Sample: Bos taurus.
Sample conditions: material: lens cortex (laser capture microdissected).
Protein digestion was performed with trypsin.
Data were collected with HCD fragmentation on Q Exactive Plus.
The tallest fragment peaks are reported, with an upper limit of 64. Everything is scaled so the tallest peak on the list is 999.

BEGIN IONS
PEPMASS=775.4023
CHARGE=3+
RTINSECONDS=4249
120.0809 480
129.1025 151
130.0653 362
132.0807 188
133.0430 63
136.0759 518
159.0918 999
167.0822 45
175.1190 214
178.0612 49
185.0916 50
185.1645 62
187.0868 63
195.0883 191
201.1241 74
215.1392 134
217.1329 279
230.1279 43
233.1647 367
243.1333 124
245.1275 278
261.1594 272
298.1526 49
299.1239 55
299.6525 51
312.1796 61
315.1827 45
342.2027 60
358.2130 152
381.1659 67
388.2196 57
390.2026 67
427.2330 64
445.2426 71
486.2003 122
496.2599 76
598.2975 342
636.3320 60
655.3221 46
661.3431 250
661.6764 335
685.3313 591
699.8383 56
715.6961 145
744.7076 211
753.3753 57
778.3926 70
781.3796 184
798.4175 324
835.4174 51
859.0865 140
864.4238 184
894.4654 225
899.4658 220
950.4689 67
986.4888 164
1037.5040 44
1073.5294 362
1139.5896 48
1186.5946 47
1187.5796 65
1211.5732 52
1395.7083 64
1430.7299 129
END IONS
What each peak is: 175.12 y1; 598.30 y4; 299.65 y4(2+); 685.33 y5; 798.42 y6; 899.47 y7; 986.49 y8; 1073.53 y9; 1186.59 y10; 1430.73 y12; 261.16 b2; 390.20 b3; 781.38 b6; 894.47 b7; 233.16 a2; 167.08 int(SP-H2O); 185.09 int(SP); 201.12 int(LS); 215.14 int(TI); 217.13 int(PF-CO); 245.13 int(PF); 342.20 int(DLL); 358.21 int(LPF); 445.24 int(PFLS); 120.08 imm. F; 136.08 imm. Y
Call: LFEYDLLPFLSSTISPYYR
Certainty: confident, 99%
Alternatives: -
Modified residues: none | Chemical formula: C113H162N22O31 | Monoisotopic mass: 2323.1776 Da | Explained intensity: 54% | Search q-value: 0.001 | From protein: Alpha-crystallin A chain (CRYAA, P02470) | Position in protein: 31-49 | Protein's organism: Bos taurus | Peptide ends: one end was not made by the enzyme | Order not fixed by the main ion series: L1-F2, Y4-L6, P8-F9, P16-Y18